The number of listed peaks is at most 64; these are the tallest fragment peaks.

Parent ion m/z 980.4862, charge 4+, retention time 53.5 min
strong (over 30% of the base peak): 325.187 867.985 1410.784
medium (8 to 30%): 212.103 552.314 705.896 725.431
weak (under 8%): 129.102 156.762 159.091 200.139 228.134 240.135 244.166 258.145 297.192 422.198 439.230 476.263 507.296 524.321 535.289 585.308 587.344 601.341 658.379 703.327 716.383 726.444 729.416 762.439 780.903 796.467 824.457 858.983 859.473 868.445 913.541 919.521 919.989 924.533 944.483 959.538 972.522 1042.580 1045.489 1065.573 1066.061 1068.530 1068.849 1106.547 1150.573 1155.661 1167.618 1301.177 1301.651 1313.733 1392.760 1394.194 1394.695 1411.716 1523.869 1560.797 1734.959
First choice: GSLLTMLADTEGENEEVWRNLPGFNWYAPVERPK, high, 90%
Modified residues: none
Chemical formula: C176H264N46O54S
Precursor error: +2.8 ppm
Backbone bonds with an ion: 11 of 33
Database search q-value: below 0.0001
Protein's organism: Akkermansia muciniphila
Neutral mass: 3917.916 Da
Stretches of unproven order: G1-L3, L4-L7, A8-E11, G12-E13, N14-V17, R19-L21, P22-W26, P29-R32, P33-K34
Ion assignments:
129.102,y(1)-H2O
159.091,W immonium
240.135,b(3)-H2O
244.166,y(2)
258.145,b(3)
585.308,b(6)-H2O
725.431,y(6)
780.903,y(13)++
796.467,y(7)
959.538,y(8)
972.522,y(16)++
1065.573,y(17)++
1068.530,y(27)+++
1301.177,y(21)++
1394.194,y(23)++
1394.695,y(23)++ 13C
1560.797,y(13)

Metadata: Species of origin: Akkermansia muciniphila ATCC BAA-835. The sample: strain: MucT (ATCC BAA-835); material: cells; medium: basal medium; treatment: vehicle control; time: 21 h. The proteins were cleaved with trypsin. Instrument: Orbitrap Exploris 480 (fragmentation by HCD).